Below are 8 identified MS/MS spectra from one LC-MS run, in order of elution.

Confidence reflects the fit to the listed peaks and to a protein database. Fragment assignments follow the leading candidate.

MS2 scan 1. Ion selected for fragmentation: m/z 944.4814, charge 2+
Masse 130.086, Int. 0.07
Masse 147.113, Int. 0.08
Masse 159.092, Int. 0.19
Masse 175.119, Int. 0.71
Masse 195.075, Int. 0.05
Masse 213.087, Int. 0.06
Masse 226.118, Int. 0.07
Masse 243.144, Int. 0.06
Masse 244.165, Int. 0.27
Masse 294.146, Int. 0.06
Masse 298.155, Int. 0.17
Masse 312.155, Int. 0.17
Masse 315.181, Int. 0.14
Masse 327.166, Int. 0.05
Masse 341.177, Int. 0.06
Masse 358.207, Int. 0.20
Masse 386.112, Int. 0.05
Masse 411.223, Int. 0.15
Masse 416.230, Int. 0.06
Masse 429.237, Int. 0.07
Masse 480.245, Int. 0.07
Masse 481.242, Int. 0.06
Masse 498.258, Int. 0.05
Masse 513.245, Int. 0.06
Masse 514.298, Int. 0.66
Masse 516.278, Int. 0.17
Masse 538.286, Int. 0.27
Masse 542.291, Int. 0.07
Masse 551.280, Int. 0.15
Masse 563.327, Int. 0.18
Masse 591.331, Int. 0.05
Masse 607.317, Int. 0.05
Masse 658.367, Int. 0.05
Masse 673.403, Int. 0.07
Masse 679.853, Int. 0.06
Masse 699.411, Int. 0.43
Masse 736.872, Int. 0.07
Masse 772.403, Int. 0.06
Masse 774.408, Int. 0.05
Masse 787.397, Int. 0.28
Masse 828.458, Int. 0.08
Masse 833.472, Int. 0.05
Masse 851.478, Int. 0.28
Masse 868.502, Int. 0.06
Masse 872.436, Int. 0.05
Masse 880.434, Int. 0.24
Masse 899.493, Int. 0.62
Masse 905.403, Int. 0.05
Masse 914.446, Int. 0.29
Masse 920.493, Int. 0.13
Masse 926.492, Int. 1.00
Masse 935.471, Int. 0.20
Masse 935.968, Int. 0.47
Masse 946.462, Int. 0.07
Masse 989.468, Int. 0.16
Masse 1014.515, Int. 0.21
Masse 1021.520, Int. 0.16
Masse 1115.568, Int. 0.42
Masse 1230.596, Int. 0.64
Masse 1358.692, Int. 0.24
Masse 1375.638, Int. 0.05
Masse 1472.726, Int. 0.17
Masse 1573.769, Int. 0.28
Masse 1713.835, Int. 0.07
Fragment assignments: y1 (175.119); y4 (514.298); y6 (699.411); y7 (828.458); y8 (899.493); y9 (1014.515); y10 (1115.568); y11 (1230.596); y12 (1358.692); y12++ (679.853); y13 (1472.726); y13++ (736.872); y14 (1573.769); y14++ (787.397); y15++ (880.434); b2 (315.181); b3 (416.230); b5 (658.367); b8 (989.468); b15 (1713.835); b2-NH3 (298.155); b4-NH3 (513.245); precursor-H2O++ (935.471); precursor-NH3++ (935.968); int NK (243.144); imm W (159.092)
Proposed sequence: KWTNKDTDAEGKPLER [firm, 99%]

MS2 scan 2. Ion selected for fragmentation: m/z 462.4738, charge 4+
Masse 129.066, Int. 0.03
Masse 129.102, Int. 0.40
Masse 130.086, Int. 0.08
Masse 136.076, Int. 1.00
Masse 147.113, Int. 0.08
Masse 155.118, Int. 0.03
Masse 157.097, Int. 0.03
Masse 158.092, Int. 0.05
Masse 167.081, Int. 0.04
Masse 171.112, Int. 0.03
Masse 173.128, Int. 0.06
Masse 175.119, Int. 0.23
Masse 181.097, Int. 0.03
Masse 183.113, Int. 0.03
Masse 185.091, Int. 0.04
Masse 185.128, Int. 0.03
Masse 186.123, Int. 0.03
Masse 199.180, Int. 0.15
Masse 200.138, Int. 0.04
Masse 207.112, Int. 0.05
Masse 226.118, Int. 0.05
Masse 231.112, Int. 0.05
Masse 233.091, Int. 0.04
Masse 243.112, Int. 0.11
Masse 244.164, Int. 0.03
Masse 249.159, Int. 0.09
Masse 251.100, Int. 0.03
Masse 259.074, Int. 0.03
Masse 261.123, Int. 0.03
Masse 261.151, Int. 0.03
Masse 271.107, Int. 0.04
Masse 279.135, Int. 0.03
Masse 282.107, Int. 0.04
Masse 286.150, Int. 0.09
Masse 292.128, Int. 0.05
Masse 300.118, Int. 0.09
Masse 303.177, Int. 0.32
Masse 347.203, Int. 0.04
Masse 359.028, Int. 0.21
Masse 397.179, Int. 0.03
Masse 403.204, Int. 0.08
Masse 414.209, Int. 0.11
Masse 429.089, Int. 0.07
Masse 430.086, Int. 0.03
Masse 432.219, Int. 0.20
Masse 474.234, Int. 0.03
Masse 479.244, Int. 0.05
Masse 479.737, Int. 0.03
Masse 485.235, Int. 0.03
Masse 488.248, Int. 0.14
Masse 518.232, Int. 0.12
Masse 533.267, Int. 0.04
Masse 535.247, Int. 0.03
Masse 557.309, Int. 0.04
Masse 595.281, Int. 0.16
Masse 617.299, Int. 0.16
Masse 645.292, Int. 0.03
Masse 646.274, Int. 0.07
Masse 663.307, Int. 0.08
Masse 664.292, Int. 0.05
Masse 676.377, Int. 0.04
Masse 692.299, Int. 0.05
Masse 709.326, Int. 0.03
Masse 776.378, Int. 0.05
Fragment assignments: y1 (175.119); y2 (303.177); y3 (432.219); y4 (595.281); y5 (709.326); b2 (200.138); b6 (676.377); b9++ (488.248); y1-NH3 (158.092); y2-NH3 (286.150); y3-H2O (414.209); y5-NH3 (692.299); b2-NH3 (183.113); b4-NH3 (474.234); b9-H2O++ (479.244); b9-NH3++ (479.737); int PS-CO (157.097); int PS-H2O (167.081); int PS (185.091); int GK (186.123); int PSD-H2O (282.107); int YQ (292.128); int PSD (300.118); imm Y (136.076)
Proposed sequence: KAYQGKPSDYNYEQR [firm, 99%]

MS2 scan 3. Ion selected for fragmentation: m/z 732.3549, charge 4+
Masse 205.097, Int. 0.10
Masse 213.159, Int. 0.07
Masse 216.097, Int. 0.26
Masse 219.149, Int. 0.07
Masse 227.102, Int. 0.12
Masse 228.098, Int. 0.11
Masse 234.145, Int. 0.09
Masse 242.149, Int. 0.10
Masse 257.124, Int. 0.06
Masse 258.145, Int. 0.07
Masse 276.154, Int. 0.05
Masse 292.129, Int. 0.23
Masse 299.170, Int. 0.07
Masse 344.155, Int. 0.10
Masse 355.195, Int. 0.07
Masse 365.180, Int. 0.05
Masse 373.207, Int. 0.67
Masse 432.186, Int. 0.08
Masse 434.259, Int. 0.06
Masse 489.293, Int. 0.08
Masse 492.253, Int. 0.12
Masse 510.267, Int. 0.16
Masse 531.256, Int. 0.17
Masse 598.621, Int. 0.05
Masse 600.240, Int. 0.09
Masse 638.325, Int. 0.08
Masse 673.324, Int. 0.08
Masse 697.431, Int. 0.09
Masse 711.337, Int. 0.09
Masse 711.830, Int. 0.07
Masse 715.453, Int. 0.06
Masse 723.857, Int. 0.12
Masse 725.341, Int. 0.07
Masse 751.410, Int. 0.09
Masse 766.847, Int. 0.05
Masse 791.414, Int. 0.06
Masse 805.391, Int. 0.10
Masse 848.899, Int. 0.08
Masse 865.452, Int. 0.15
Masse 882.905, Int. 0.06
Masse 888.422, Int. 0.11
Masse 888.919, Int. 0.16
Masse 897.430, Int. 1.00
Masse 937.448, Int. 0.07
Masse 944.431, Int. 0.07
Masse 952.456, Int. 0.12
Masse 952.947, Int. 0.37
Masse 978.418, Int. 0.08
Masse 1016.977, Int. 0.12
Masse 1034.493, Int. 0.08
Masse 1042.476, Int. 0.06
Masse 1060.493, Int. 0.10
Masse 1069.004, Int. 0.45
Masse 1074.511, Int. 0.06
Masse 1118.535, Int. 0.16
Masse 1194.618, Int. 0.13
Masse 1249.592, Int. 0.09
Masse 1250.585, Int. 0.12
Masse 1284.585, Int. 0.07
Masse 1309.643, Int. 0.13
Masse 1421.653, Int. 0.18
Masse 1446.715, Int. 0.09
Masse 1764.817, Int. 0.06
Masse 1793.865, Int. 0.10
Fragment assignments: y2 (276.154); y3 (373.207); y4 (510.267); y5 (638.325); y6 (751.410); y7 (865.452); y10 (1194.618); y11 (1309.643); y12 (1446.715); y12++ (723.857); y13++ (805.391); y14++ (848.899); y15 (1793.865); y15++ (897.430); y15+++ (598.621); y18++ (1069.004); y19++ (1118.535); y26+++ (952.456); b3 (242.149); b4 (299.170); y2-H2O (258.145); y3-H2O (355.195); y4-H2O (492.253); y15-H2O++ (888.422); y15-NH3++ (888.919); y16-NH3++ (952.947); y17-NH3++ (1016.977); y18-NH3++ (1060.493); b8-H2O (673.324); int GF (205.097); int SQ (216.097); int PE (227.102); int QQ (257.124); int SGF (292.129); int SQQ (344.155); int PSYHD (600.240)
Proposed sequence: AAVGTSGFVSQQPSYHDSNKNIQHPEK [firm, 99%]

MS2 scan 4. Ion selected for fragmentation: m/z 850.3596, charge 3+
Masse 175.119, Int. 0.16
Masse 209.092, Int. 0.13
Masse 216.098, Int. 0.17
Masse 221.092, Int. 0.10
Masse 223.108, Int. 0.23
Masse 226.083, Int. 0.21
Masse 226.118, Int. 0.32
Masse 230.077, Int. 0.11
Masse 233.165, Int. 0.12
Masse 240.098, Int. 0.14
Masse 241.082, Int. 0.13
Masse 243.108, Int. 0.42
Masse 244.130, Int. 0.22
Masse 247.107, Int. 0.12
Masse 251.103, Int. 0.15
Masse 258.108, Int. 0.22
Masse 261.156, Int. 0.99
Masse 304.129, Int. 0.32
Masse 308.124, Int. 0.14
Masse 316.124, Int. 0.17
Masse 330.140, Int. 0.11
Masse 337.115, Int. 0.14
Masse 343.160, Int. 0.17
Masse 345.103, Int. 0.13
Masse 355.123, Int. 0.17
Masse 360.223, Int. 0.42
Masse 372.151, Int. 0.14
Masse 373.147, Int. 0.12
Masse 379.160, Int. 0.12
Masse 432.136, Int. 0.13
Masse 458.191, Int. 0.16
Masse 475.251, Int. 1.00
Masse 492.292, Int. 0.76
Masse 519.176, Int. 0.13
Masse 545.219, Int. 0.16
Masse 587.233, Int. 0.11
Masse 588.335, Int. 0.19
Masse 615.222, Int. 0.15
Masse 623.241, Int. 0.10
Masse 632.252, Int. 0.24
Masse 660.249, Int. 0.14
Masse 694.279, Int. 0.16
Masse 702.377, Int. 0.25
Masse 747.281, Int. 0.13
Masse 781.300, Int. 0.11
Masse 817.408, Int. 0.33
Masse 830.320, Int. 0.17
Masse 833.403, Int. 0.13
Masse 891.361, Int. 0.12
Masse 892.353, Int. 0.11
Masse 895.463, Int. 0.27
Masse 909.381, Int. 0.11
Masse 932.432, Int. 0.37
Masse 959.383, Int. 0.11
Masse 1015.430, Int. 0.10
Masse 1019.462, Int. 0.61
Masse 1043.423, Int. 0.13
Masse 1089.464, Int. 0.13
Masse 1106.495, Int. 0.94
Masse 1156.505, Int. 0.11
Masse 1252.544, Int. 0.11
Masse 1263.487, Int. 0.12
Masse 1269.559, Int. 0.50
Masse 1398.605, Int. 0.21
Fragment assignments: y2 (261.156); y3 (360.223); y4 (475.251); y5 (588.335); y6 (702.377); y7 (817.408); y8 (932.432); y9 (1019.462); y10 (1106.495); y11 (1269.559); y12 (1398.605); b4 (379.160); b8 (694.279); y2-NH3 (244.130); y10-NH3 (1089.464); b3-H2O (304.129); b10-H2O (891.361); b13-NH3 (1263.487); int SQ (216.098); int YG (221.092); int SY-CO (223.108); int DN (230.077); int QE-H2O (240.098); int QN (243.108); int SY (251.103); int QE (258.108); int SYG (308.124); int SGGN (316.124); int NSQ (330.140); int DNI (343.160); int DDN (345.103); int NQE (372.151); int SDDN (432.136); int DDNI (458.191)
Proposed sequence: ASYGSGGNSQNQEYSSDDNIDVNK [firm, 99%]

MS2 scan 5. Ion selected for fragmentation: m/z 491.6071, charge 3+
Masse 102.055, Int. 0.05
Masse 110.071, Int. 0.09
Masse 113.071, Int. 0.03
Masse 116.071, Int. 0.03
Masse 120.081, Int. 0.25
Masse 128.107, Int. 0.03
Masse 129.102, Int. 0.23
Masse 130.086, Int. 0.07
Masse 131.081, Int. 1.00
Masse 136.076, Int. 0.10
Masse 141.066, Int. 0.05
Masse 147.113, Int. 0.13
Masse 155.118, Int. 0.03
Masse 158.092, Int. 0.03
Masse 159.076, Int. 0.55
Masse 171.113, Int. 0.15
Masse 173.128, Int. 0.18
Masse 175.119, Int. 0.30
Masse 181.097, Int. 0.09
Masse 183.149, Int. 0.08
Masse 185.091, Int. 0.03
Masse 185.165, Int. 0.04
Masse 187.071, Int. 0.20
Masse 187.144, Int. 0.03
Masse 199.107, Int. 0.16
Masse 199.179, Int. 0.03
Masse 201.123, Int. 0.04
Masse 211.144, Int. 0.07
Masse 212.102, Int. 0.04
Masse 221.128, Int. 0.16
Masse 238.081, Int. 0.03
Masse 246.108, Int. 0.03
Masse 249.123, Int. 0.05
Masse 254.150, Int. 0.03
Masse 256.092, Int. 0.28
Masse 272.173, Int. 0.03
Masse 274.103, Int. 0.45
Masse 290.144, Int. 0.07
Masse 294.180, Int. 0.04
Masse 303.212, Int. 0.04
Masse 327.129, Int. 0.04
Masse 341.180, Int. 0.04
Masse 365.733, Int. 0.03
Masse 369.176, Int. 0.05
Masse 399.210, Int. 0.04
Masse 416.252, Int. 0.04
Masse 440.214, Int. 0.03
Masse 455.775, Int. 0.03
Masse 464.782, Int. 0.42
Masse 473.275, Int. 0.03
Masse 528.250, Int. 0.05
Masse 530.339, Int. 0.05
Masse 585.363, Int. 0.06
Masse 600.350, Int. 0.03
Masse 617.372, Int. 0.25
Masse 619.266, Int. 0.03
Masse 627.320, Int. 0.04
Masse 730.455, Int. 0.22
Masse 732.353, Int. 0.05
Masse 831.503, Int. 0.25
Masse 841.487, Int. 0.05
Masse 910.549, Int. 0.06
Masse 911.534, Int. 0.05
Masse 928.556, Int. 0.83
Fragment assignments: y1 (175.119); y2 (303.212); y4 (530.339); y5 (617.372); y6 (730.455); y6++ (365.733); y7 (831.503); y7++ (416.252); y8 (928.556); y8++ (464.782); b2 (159.076); b3 (274.103); y1-NH3 (158.092); y8-H2O (910.549); y8-NH3 (911.534); y8-H2O++ (455.775); b2-H2O (141.066); b3-H2O (256.092); b4-H2O (327.129); a2 (131.081); a3 (246.108); int PT-CO (171.113); int SI-CO (173.128); int PT-H2O (181.097); int IP-CO (183.149); int AD (187.071); int PT (199.107); int SI (201.123); int IP (211.144)
Proposed sequence: SADASIPTISNIKR [firm, 99%]

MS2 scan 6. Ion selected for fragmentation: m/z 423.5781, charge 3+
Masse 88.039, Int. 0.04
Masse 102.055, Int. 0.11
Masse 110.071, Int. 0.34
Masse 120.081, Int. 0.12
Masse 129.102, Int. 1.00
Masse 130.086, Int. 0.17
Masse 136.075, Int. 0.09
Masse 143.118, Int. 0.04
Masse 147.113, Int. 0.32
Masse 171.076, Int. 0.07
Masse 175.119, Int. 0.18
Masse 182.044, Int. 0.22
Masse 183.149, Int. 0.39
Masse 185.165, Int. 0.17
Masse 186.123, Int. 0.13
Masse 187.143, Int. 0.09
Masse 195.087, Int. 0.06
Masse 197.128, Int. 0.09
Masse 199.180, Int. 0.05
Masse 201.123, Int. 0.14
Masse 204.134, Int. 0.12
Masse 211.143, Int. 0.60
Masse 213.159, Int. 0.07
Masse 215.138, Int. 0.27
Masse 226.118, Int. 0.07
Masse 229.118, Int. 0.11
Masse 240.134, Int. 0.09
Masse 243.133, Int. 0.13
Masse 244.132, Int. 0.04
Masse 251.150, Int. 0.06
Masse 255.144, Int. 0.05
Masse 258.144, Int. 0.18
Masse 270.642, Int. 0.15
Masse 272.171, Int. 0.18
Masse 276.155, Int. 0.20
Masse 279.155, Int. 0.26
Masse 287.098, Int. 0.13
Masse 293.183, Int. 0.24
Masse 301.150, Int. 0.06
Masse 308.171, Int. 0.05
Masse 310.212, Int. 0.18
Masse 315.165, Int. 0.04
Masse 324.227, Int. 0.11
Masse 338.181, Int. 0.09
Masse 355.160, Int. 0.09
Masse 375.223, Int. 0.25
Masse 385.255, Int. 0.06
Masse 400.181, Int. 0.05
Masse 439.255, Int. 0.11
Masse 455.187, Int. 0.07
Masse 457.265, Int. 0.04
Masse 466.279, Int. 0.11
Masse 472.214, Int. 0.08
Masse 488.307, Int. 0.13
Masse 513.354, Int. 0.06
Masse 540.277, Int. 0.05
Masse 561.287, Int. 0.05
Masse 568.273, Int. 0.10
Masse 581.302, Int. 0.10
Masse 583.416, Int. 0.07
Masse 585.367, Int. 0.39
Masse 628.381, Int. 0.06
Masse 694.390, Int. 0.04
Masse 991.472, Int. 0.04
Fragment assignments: y1 (147.113); y2 (276.155); y3 (375.223); y4 (488.307); y5++ (293.183); b2 (186.123); b3 (301.150); b5 (472.214); y1-H2O (129.102); y1-NH3 (130.086); y2-H2O (258.144); b5-NH3 (455.187); b6-NH3 (568.273); int DNG (287.098); int LVP (310.212); int DNGL (400.181); int PLVE (439.255); imm D (88.039); imm E (102.055)
Proposed sequence: GKDNGLVPLVEK [firm, 99%]

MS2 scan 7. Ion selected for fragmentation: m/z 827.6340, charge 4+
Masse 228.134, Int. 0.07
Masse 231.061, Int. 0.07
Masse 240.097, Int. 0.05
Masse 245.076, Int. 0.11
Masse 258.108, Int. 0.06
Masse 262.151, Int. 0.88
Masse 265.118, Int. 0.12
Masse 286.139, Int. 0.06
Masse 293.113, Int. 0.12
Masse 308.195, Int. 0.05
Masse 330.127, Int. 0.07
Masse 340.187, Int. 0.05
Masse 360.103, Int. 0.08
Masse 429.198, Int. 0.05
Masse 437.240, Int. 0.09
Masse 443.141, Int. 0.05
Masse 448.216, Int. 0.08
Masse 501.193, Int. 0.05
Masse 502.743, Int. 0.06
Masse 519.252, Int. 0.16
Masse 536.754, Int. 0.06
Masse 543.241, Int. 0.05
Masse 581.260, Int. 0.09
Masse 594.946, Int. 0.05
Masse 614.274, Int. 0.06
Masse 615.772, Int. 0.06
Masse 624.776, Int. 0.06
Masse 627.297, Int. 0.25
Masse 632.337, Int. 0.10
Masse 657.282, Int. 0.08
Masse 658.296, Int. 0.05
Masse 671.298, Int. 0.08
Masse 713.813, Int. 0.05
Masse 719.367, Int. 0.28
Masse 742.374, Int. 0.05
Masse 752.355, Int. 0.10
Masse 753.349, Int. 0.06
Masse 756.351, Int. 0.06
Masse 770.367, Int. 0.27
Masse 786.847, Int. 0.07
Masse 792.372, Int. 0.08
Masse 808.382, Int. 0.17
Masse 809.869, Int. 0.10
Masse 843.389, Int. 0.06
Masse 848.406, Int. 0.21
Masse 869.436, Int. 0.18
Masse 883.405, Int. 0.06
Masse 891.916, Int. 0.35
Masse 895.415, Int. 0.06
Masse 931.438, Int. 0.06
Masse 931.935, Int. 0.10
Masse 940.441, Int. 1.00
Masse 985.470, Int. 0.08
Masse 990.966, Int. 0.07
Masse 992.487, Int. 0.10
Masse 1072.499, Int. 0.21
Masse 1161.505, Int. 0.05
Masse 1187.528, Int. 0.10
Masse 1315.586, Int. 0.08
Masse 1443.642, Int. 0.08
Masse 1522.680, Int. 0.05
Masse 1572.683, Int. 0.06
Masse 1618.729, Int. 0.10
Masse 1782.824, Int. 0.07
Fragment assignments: y2 (262.151); y4 (448.216); y5 (519.252); y6 (632.337); y7 (719.367); y8 (848.406); y9 (985.470); y10 (1072.499); y10++ (536.754); y11 (1187.528); y12 (1315.586); y12++ (658.296); y13 (1443.642); y14 (1572.683); y14++ (786.847); y15++ (843.389); y16 (1782.824); y16++ (891.916); y16+++ (594.946); y17++ (940.441); y17+++ (627.297); y18++ (990.966); y28++++ (756.351); b3 (286.139); b5 (543.241); b6 (614.274); b7 (671.298); b8 (770.367); b9 (869.436); y13-NH3++ (713.813); y16-NH3++ (883.405); y17-H2O++ (931.438); y17-NH3++ (931.935); y21-H2O++ (1161.505); b8-H2O (752.355); a8 (742.374); int AGV (228.134); int DD (231.061); int EQ-H2O (240.097); int DE (245.076); int EQ (258.108); int PPL (308.195); int VDD (330.127); int PLE (340.187); int DDE (360.103); int VVDD (429.198); int PPLE (437.240); int EQQD (501.193)
Proposed sequence: IGDEQAGVVVDDETPPLEQQDSHESLAADSR [firm, 99%]

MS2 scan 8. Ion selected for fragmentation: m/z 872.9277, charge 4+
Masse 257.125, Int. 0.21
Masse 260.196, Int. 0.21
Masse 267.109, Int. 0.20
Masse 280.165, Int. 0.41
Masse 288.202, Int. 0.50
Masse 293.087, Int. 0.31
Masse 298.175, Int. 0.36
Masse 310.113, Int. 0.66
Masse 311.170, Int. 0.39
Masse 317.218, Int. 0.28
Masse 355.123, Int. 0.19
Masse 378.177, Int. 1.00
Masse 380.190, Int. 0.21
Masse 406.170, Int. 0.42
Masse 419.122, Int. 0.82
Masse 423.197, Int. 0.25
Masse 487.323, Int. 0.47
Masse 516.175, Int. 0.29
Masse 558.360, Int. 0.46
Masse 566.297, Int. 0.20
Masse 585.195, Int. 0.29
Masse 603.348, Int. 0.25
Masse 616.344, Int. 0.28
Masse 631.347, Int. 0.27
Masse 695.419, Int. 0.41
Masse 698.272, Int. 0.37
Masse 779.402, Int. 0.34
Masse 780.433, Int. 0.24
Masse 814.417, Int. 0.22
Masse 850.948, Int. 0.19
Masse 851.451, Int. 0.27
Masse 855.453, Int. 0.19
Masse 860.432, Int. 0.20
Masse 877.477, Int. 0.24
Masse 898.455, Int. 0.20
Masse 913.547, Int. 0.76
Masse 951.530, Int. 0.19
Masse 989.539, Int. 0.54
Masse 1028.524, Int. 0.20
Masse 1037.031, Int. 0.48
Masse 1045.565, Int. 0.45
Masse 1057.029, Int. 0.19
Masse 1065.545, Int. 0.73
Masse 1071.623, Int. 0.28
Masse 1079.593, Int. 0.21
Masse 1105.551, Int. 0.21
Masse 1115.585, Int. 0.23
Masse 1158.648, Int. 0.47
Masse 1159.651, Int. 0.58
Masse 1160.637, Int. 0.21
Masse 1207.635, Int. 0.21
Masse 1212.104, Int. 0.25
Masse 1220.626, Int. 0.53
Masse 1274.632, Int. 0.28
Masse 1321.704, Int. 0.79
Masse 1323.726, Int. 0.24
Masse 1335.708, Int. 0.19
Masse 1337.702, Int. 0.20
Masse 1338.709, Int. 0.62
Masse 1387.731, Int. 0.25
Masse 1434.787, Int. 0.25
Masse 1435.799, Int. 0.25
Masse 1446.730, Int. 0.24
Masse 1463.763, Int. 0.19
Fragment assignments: y3 (317.218); y5 (487.323); y6 (558.360); y7 (695.419); y9 (951.530); y10 (1079.593); y12 (1335.708); y13 (1463.763); y18++ (1037.031); y19++ (1065.545); y22++ (1220.626); b3 (419.122); b4 (516.175); y13-NH3 (1446.730); y18-NH3++ (1028.524); y19-NH3++ (1057.029); y22-NH3++ (1212.104); b3-CH4SO (355.123); b5-H2O (585.195); int PSL-H2O (280.165); int PSL (298.175); int PNV (311.170); int PSLLGY (631.347)
Proposed sequence: (ac)-M(ox)NDPSLLGYPNVGPQQQQQQQQQQHAGLLGK [firm, 99%]

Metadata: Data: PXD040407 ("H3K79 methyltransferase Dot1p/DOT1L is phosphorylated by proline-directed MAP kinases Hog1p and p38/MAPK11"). The material is from Saccharomyces cerevisiae. Peptides were generated by digestion with trypsin. Spectrometer: Q Exactive HF.